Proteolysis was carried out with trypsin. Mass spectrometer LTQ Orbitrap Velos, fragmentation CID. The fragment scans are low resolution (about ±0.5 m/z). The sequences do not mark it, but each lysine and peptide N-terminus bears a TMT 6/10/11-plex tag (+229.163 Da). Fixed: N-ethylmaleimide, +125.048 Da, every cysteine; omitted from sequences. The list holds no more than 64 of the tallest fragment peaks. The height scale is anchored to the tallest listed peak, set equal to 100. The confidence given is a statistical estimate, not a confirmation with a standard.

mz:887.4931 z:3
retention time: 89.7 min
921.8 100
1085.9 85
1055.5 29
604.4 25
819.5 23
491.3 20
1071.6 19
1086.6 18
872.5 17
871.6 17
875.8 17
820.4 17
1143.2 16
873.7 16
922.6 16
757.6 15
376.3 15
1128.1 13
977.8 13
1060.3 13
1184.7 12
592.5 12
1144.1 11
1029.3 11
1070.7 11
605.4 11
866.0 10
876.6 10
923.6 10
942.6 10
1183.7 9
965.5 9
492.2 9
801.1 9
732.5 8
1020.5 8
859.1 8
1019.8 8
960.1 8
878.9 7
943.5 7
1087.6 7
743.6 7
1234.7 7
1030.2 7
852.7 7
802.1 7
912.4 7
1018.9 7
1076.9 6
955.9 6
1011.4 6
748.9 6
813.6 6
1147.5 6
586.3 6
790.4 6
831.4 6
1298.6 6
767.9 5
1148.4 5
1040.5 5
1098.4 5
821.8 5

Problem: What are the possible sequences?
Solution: LISSLQAQLDQSEQASQLDK
Chance of being right: 0.99

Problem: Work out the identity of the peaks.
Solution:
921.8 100 [b15(2+)]
1085.9 85 [b18(2+)]
1055.5 29 [?]
604.4 25 [y3]
819.5 23 [y5]
491.3 20 [y2]
1071.6 19 [?]
1086.6 18 [?]
872.5 17 [y6-H2O]
871.6 17 [b6]
875.8 17 [?]
820.4 17 [?]
1143.2 16 [b19(2+)]
873.7 16 [?]
922.6 16 [?]
757.6 15 [b12(2+)]
376.3 15 [y1]
1128.1 13 [?]
977.8 13 [?]
1060.3 13 [?]
1184.7 12 [?]
592.5 12 [b9(2+)]
1144.1 11 [?]
1029.3 11 [b17(2+)]
1070.7 11 [b8]
605.4 11 [y3+i]
866.0 10 [?]
876.6 10 [?]
923.6 10 [?]
942.6 10 [b7]
1183.7 9 [b9]
965.5 9 [?]
492.2 9 [?]
801.1 9 [?]
732.5 8 [y4]
1020.5 8 [?]
859.1 8 [?]
1019.8 8 [?]
960.1 8 [?]
878.9 7 [?]
943.5 7 [b7+i]
1087.6 7 [?]
743.6 7 [b5]
1234.7 7 [y9]
1030.2 7 [?]
852.7 7 [?]
802.1 7 [?]
912.4 7 [b15-H2O(2+)]
1018.9 7 [?]
1076.9 6 [?]
955.9 6 [?]
1011.4 6 [?]
748.9 6 [?]
813.6 6 [?]
1147.5 6 [y8]
586.3 6 [y3-H2O]
790.4 6 [?]
831.4 6 [?]
1298.6 6 [b10]
767.9 5 [?]
1148.4 5 [y8+i]
1040.5 5 [?]
1098.4 5 [?]
821.8 5 [?]

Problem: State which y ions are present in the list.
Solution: y1, y2, y3, y4, y5, y8 and y9.

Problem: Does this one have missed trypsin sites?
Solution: Missed sites: 0.

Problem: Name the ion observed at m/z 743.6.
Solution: Assignment for m/z 743.6: b5, i.e. the first 5 residues (LISSL), charge 1+.

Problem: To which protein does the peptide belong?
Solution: Golgb1 protein (Golgb1, B2RWW2), residues 161 to 180.